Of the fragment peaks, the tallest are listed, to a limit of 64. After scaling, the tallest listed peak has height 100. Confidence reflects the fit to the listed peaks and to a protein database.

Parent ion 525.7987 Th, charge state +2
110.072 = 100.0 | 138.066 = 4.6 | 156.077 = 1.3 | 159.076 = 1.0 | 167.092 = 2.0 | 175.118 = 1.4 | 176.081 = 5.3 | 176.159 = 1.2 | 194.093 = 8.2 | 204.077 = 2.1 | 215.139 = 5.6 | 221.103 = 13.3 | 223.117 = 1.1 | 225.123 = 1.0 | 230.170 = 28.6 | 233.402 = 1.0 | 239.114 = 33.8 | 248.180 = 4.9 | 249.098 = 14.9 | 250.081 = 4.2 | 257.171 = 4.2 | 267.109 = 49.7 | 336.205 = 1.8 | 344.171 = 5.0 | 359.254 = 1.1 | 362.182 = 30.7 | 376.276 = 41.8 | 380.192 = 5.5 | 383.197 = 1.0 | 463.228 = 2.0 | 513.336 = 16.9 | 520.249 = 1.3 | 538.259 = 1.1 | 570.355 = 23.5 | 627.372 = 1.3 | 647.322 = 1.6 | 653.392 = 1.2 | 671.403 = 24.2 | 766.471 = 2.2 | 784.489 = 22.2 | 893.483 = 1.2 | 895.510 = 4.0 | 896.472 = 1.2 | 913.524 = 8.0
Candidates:
1. HELTGHK[+229.1629] | 0.99
Modified residues: a TMT 6/10/11-plex tag on K7 | Elemental formula: C43[13C]4H76N13[15N]O13 | Explained intensity: 86% | Observed mass: 1049.583 Da | Residues whose order the peaks leave open: none
Fragment annotation:
110.072 = 100.0 imm(H) | 138.066 = 4.6 unassigned | 156.077 = 1.3 unassigned | 159.076 = 1.0 int(TG) | 167.092 = 2.0 unassigned | 175.118 = 1.4 unassigned | 176.081 = 5.3 unassigned | 176.159 = 1.2 unassigned | 194.093 = 8.2 unassigned | 204.077 = 2.1 unassigned | 215.139 = 5.6 int(LT) | 221.103 = 13.3 unassigned | 223.117 = 1.1 unassigned | 225.123 = 1.0 unassigned | 230.170 = 28.6 whole tag | 233.402 = 1.0 unassigned | 239.114 = 33.8 a2 | 248.180 = 4.9 unassigned | 249.098 = 14.9 b2-H2O | 250.081 = 4.2 unassigned | 257.171 = 4.2 unassigned | 267.109 = 49.7 b2 | 336.205 = 1.8 y4++ | 344.171 = 5.0 unassigned | 359.254 = 1.1 y1-NH3 | 362.182 = 30.7 b3-H2O | 376.276 = 41.8 y1 | 380.192 = 5.5 b3 | 383.197 = 1.0 unassigned | 463.228 = 2.0 b4-H2O | 513.336 = 16.9 y2 | 520.249 = 1.3 b5-H2O | 538.259 = 1.1 b5 | 570.355 = 23.5 y3 | 627.372 = 1.3 unassigned | 647.322 = 1.6 unassigned | 653.392 = 1.2 y4-H2O | 671.403 = 24.2 y4 | 766.471 = 2.2 y5-H2O | 784.489 = 22.2 y5 | 893.483 = 1.2 unassigned | 895.510 = 4.0 y6-H2O | 896.472 = 1.2 unassigned | 913.524 = 8.0 y6

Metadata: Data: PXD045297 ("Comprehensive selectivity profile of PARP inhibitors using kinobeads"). The sample was prepared from Homo sapiens. The sample: material: lysate mix of HEK293, K-562, HepG2 cells and placenta; method: kinobeads pull-down, TMT labelled. The sample was digested using trypsin.